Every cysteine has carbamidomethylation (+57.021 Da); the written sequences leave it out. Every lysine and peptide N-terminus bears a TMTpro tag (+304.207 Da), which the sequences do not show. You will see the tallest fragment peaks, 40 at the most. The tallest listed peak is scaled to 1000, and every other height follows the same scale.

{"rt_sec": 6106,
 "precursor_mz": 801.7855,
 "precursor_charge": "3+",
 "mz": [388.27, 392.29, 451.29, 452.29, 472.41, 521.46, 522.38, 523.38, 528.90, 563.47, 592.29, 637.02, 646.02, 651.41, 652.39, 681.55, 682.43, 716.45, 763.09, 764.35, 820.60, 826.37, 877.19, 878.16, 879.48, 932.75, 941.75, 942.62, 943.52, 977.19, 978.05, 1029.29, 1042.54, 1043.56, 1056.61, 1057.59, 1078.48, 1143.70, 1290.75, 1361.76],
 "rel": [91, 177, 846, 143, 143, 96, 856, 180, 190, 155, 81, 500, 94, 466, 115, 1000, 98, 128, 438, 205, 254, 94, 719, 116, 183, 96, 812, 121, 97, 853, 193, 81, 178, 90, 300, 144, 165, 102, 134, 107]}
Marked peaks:
451.29 y1 +K
522.38 y2 +A
651.41 y3 +E
764.35 y4 +L
879.48 y5 +D
1042.54 y6 +Y
392.29 b1 +S
716.45 b5
472.41 b7(2+) +NL
1056.61 b8 +L
528.90 b8(2+)
1143.70 b9 +S
1290.75 b10 +F
646.02 b10(2+)
1361.76 b11 +A
681.55 b11(2+)
763.09 b12(2+) +Y
820.60 b13(2+) +D
877.19 b14(2+) +L
941.75 b15(2+) +E
977.19 b16(2+) +A
563.47 b9-H2O(2+)
637.02 b10-H2O(2+)
932.75 b15-H2O(2+)
452.29 y1 isotope
523.38 y2 isotope
652.39 y3 isotope
1043.56 y6 isotope
1057.59 b8 isotope
Rank 1: SPAGVNLLSFAYDLEAK
Match probability: 0.99
Mods: only the fixed ones
Mass error: +0.2 ppm
Explained intensity: 89%
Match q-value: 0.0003

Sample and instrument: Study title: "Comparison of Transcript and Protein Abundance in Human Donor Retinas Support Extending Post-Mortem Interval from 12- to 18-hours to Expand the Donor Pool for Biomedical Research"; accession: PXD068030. The biological material was derived from Homo sapiens. Sample conditions: material: retina (macular punch inferior to fovea); mixed in multiplex: post-mortem interval 12 h and 18 h, 7 donors; fraction: high pH fraction 32% acetonitrile. The sample was digested using trypsin. Peptides were fragmented with CID and the spectra were recorded on Orbitrap Eclipse. The fragment scans are low resolution (about ±0.5 m/z).